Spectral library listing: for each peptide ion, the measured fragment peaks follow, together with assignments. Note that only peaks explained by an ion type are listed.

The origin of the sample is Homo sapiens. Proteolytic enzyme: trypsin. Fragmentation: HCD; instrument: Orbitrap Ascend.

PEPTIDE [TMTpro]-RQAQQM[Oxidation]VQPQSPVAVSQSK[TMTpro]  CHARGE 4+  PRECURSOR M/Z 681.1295
#1 169.133 [20] int(PV-CO)
#2 197.128 [11] int(PV)
#3 198.087 [4] int(QS-H2O)
#4 216.098 [8] int(QS)
#5 226.118 [13] int(QP)
#6 268.165 [15] int(PVA)
#7 284.160 [5] int(SPV)
#8 295.140 [16] int(PQS-H2O)
#9 305.214 [8] intact tag
#10 313.150 [16] int(PQS)
#11 324.704 [4] y3-H2O++
#12 355.195 [6] int(SPVA)
#13 451.319 [33] y1+
#14 458.767 [7] b5++
#15 532.285 [12] b6++
#16 538.351 [60] y2+
#17 580.309 [4] int(PQSPVA)
#18 581.819 [19] b7++
#19 645.848 [100] b8++
#20 649.382 [9] y3-NH3+
#21 666.409 [14] y3+
#22 735.432 [4] y4-H2O+
#23 753.441 [38] y4+
#24 758.403 [24] b10++
#25 792.914 [20] b11-H2O++
#26 801.919 [33] b11++
#27 852.509 [8] y5+
#28 899.980 [10] b13++
#29 903.498 [4] y14++
#30 923.548 [6] y6+
#31 935.498 [9] b14++
#32 1162.632 [4] b7+
#33 1226.693 [7] b8-CH4SO+
#34 1290.687 [15] b8+
Estimated confidence: confident, 99%